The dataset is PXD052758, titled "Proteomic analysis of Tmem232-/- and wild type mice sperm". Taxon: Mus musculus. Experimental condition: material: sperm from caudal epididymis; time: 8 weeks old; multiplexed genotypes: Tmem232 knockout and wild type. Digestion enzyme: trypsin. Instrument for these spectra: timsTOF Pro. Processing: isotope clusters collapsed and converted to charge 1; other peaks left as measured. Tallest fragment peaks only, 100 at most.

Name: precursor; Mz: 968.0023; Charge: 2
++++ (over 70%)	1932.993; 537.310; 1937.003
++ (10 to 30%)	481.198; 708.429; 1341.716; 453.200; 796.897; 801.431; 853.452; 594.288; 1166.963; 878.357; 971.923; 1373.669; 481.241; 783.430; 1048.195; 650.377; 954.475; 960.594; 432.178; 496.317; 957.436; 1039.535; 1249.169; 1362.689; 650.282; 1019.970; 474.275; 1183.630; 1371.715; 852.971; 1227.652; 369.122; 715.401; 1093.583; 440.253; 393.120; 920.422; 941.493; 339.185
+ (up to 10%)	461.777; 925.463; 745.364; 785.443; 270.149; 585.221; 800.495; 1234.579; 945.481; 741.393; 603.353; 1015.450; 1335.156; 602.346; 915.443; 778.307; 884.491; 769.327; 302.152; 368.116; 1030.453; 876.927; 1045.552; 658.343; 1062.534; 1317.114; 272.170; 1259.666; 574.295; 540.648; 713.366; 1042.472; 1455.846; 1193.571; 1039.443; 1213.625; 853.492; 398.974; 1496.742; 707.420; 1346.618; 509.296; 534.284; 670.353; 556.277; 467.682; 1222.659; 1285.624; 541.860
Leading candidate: DN(+0.98)HLLGTFDLTGIPPAPR, probability 0.95
Mods: deamidation on N2; Molecular formula: C87H135N23O27; Monoisotopic mass: 1933.9898 Da; Precursor mass error: +0.1 ppm; Intensity explained: 20%; Bond coverage: 11 of 17; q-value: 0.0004; Protein: Endoplasmic reticulum chaperone BiP (Hspa5, P20029); Residues whose order the peaks leave open: D1-N2, G6-T7, F8-T11, P17-R18
Peak identities: 272.170: y2 | 440.253: y4 | 537.310: y5 | 707.420: y7 | 1183.630: y11 | 1341.716: y13 | 852.971: y16++ | 368.116: b3 | 481.198: b4 | 594.288: b5 | 1285.624: b12 | 796.897: b15++